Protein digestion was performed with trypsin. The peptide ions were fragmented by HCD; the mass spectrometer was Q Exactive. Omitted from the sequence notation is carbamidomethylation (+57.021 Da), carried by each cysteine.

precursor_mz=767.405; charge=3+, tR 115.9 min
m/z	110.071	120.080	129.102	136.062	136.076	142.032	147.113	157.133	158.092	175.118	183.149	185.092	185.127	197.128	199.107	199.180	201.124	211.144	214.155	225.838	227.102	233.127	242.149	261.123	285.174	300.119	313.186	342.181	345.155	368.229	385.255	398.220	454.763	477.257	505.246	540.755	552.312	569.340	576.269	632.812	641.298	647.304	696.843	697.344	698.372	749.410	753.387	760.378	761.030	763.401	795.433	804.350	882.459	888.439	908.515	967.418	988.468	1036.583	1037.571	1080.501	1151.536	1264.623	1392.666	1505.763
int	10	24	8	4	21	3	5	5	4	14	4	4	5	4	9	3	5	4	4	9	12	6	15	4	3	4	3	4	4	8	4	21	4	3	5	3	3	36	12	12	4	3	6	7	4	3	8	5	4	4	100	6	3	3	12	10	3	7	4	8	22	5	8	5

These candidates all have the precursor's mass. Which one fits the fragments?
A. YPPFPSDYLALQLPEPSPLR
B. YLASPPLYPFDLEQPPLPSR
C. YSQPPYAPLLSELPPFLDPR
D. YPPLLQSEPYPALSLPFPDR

Best fit: A

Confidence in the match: 90%
Explained peaks:
120.080 → Imm-F
136.076 → Imm-Y
157.133 → int. LA-CO
158.092 → y1-NH3+
175.118 → y1+
183.149 → int. LP-CO
185.092 → int. PS
185.127 → int. LA
199.107 → int. PE-CO
211.144 → int. LP
214.155 → int. LQ-CO
227.102 → int. PE
233.127 → a2+
242.149 → int. LQ
261.123 → b2+
285.174 → y5++
300.119 → int. PSD
313.186 → int. ALQ
342.181 → int. PPF
368.229 → y3-NH3+
385.255 → y3+
398.220 → y7++
454.763 → y8++
505.246 → b4+
552.312 → y5-NH3+
569.340 → y5+
576.269 → int. PSDYL
647.304 → int. PSDYLA
795.433 → y7+
804.350 → b7+
908.515 → y8+
967.418 → b8+
1036.583 → y9+
1080.501 → b9+
1151.536 → b10+
1264.623 → b11+
1505.763 → b13+